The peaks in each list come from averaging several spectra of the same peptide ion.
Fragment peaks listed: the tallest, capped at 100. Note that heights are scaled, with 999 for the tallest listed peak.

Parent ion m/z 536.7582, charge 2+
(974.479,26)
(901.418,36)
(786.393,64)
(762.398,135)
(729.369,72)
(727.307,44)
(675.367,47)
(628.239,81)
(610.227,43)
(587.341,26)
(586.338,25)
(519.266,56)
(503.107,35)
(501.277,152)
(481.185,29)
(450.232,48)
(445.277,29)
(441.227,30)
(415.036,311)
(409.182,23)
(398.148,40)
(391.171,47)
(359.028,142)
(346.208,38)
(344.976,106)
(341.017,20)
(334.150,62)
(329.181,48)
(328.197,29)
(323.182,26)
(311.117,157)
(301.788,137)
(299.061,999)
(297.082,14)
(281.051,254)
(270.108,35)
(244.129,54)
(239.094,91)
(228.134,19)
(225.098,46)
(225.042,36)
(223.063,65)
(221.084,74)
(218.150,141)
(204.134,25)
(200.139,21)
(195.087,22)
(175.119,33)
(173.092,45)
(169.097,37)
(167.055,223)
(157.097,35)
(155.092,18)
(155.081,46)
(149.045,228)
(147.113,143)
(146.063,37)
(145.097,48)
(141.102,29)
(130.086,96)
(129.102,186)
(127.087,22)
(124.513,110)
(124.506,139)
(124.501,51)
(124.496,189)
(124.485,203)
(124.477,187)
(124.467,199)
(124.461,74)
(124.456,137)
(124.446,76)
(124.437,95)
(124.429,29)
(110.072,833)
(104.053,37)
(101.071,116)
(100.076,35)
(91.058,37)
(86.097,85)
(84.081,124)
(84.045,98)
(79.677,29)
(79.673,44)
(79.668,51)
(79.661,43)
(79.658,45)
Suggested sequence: (+42.01)-MHSTEVQAK
Chance of being right: 99%
Could also be: none
Formula: C44H73N13O16S; Calculated mass: 1071.5019 Da; Bonds covered: 7 of 8; From protein: Phosphoethanolamine transferase EptC (eptC, P0CB39)
Peak labels:
mz,ion
84.045,Imm-E-H2O
84.081,Imm-K-NH3
101.071,Imm-Q
104.053,Imm-M
110.072,Imm-H
129.102,y1-H2O
130.086,y1-NH3
146.063,a1
147.113,y1
200.139,y2-H2O
218.150,y2
311.117,b2
328.197,y3-H2O
329.181,y3-NH3
346.208,y3
398.148,b3
441.227,y8-H2O²⁺
445.277,y4
450.232,y8²⁺
481.185,b4-H2O
610.227,b5-H2O
628.239,b5
675.367,y6
727.307,b6
762.398,y7

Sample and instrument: Organism of origin: Escherichia coli. Precursor fragmentation: HCD.